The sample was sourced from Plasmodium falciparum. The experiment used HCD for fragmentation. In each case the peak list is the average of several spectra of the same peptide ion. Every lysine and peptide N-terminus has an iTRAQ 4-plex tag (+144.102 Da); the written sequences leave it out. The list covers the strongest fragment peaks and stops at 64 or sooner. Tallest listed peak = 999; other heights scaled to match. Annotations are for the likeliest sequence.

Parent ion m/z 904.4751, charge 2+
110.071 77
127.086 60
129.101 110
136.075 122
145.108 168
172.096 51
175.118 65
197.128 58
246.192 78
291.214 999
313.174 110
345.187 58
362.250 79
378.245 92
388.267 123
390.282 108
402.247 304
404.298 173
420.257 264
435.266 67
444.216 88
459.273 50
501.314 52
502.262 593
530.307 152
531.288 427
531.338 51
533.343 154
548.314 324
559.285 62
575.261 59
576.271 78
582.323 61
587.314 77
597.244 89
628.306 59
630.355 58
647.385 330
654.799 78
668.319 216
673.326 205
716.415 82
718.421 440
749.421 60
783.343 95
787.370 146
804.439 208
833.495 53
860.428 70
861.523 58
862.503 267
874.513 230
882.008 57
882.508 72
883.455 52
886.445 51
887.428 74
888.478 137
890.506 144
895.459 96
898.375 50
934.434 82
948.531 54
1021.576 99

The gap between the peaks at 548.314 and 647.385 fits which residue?
It works out to 99.071, which fits valine (V) (residue mass 99.068).

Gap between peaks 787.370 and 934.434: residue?
The residue mass of phenylalanine (F) is 147.068, which matches the gap of 147.064.

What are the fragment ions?
ion	m/z
tag ion	145.108
y1+	291.214
y2-H2O+	402.247
y2+	420.257
b3+	502.262
y3-H2O+	530.307
y3-NH3+	531.288
y3+	548.314
b4+	559.285
y4-NH3+	630.355
y4+	647.385
b5+	673.326
y5+	718.421
b6+	787.370
y7+	874.513
precursor-H2O++	895.459
b7+	934.434
y8+	1021.576

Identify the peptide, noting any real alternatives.
IEDGNNFGVAVQEK, 0.99

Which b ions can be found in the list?
b3, b4, b5, b6 and b7.

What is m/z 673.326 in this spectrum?
m/z 673.326 = b5+; the first 5 residues (IEDGN), charge 1+.

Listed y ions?
y1, y2, y3, y4, y5, y7 and y8.